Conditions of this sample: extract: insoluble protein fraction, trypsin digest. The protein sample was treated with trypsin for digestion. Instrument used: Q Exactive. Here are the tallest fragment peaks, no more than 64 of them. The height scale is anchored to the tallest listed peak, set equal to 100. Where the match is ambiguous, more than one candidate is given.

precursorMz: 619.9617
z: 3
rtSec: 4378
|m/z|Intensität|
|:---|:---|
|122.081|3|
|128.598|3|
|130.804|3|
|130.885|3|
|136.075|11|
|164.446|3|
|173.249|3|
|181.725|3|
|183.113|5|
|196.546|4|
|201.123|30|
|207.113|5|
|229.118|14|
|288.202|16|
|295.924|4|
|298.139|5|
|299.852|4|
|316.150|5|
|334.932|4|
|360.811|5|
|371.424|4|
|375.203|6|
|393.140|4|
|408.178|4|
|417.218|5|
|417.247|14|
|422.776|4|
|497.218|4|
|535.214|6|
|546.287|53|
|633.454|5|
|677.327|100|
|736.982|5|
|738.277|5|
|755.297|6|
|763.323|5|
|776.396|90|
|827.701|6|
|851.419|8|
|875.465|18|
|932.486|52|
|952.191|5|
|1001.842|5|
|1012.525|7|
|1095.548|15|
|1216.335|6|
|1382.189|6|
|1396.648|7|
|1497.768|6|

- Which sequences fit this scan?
  DLSFGENYGVVMEELR
Reliability: 99%

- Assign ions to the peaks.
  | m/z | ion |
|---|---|
| 136.08 | imm Y |
| 201.12 | a2 |
| 229.12 | b2 |
| 288.20 | y2 |
| 298.14 | b3-18 |
| 316.15 | b3 |
| 417.25 | y3 |
| 546.29 | y4 |
| 677.33 | y5 |
| 763.32 | b7 |
| 776.40 | y6 |
| 875.47 | y7 |
| 932.49 | y8 |
| 1095.55 | y9 |